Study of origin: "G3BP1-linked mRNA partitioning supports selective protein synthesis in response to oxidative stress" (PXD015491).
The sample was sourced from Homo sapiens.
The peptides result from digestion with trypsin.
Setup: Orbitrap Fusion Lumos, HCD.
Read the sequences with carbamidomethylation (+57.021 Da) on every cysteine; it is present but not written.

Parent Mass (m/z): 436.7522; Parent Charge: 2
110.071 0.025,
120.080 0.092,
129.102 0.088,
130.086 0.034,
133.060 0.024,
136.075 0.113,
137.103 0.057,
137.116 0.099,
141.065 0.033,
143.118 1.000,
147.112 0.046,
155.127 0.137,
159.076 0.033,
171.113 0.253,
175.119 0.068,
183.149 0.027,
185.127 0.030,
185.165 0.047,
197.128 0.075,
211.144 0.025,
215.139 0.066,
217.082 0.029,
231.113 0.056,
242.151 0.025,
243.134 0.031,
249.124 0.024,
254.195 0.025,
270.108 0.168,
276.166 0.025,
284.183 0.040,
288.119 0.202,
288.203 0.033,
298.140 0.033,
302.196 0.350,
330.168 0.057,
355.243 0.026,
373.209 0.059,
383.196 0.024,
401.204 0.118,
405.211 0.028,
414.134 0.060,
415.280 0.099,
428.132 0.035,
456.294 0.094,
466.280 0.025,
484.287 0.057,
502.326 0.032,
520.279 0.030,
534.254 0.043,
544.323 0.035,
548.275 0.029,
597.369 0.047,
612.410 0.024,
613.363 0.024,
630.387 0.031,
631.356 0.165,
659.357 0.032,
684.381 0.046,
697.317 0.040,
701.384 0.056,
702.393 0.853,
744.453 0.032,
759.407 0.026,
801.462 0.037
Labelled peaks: 155.127 = y1 +K[+8.0142]; 302.196 = y2 +F; 415.280 = y3 +I; 544.323 = y4 +E; 631.356 = y5 +S; 702.393 = y6 +A; 801.462 = y7 +V; 171.113 = b2 +AV; 242.151 = b3 +A; 137.116 = y1-H2O; 284.183 = y2-H2O; 684.381 = y6-H2O; 143.118 = a2; 141.065 = internal AS-H2O; 159.076 = internal AS; 215.139 = internal EI-CO; 217.082 = internal SE; 243.134 = internal EI; 270.108 = internal ASE-H2O; 288.119 = internal ASE; 330.168 = internal SEI; 401.204 = internal ASEI; 120.080 = imm(F)
Putative IDs:
1. AVASEIFK[+8.0142] (0.99)
PTMs: a heavy SILAC label on K8; Chemical formula: C34[13C]6H65N7[15N]2O12; Monoisotopic mass: 871.4895 Da; Mass error: +0.4 ppm; Intensity explained: 70%; Backbone bonds with an ion: 7 of 7; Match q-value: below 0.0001; Protein: Unconventional myosin-Ic (MYO1C, O00159); Location: 875-882; Organism: Homo sapiens; Precursor neutral mass: 871.490 Da